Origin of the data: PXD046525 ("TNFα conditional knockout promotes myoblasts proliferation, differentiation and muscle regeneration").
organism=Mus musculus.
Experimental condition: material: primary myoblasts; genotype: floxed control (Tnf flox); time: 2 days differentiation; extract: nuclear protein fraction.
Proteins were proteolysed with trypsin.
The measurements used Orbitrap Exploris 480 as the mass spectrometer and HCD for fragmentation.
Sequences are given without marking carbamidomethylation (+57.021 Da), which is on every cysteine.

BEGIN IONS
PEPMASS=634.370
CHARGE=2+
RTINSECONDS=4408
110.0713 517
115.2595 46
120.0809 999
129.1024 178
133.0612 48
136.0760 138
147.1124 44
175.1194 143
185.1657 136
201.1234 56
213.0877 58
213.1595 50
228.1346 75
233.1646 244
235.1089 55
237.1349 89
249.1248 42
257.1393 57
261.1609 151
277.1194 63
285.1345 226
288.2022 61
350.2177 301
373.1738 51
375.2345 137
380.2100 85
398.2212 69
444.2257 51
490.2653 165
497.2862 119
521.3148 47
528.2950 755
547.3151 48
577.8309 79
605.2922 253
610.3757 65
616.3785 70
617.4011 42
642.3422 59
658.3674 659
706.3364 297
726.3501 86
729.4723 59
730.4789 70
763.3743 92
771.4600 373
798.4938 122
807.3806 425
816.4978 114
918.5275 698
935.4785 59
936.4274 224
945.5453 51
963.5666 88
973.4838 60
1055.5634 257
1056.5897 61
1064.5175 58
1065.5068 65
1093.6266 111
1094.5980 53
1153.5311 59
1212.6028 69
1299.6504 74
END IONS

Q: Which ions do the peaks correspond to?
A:
175.12: y1 +R
375.23: y3 +IS
658.37: y5 +PW
771.46: y6 +L
918.53: y7 +F
1055.56: y8 +H
528.30: y8++
577.83: y9++ +V
213.16: b2 +IV
350.22: b3 +H
497.29: b4 +F
610.38: b5 +L
1093.63: b9
547.32: b9++
185.17: a2
201.12: int(IS)
233.16: int(FL-CO)
237.13: int(VH)
257.14: int(HF-CO)
261.16: int(FL)
285.13: int(HF)
398.22: int(HFL)
110.07: immonium H
120.08: immonium F

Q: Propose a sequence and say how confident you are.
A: IVHFLPWISR
Probability: 0.99
Probable second peptide in the scan: KLFIGGLSFETTDDSLR, 3+, precursor 633.67. Ions: y2 288.20, y4 490.27, y5 605.29, y6 706.34, b7 729.47, b8 816.50, y8 936.43, b9 963.57